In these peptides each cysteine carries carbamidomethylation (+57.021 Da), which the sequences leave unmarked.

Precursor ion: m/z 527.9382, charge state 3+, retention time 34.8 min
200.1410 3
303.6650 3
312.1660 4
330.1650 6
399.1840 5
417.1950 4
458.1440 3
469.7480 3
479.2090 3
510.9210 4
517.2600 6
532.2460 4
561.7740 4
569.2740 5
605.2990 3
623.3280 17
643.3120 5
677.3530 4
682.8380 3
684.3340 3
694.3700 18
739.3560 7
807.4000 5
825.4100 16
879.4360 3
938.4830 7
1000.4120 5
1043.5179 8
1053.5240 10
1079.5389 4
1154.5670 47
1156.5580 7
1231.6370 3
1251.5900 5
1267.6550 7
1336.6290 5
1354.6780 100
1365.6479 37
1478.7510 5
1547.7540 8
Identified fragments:
mz,ion
623.3280,y(5)
312.1660,y(5)++
694.3700,y(6)
825.4100,y(7)
938.4830,y(8)
469.7480,y(8)++
1053.5240,y(9)
1154.5670,y(10)
1267.6550,y(11)
1354.6780,y(12)
807.4000,y(7)-H2O
569.2740,y(10)-NH3++
1079.5389,b(10)-NH3
200.1410,a(2)
330.1650,int ITD
Candidates:
1) NISITDLMAHTHTK (confidence 99%)
Modified residues: none
Chemical formula: C67H112N20O22S
Calculated monoisotopic mass: 1580.7981 Da
Explained intensity: 63%
Bond coverage: 8 of 13
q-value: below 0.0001
Source protein: Exodeoxyribonuclease 7 large subunit (SAMN05444388_11652, A0A1M5V8Z8)
Position in protein: 267-280
Organism: Flavobacterium johnsoniae
Neutral mass: 1580.793 Da

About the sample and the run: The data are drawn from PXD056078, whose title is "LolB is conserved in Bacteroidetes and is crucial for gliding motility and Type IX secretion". The specimen is from Flavobacterium johnsoniae. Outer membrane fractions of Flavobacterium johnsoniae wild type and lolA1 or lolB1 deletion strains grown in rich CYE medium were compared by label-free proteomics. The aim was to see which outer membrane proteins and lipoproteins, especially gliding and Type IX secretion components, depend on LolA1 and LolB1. The protein sample was treated with trypsin for digestion. The peptides were measured on timsTOF Pro.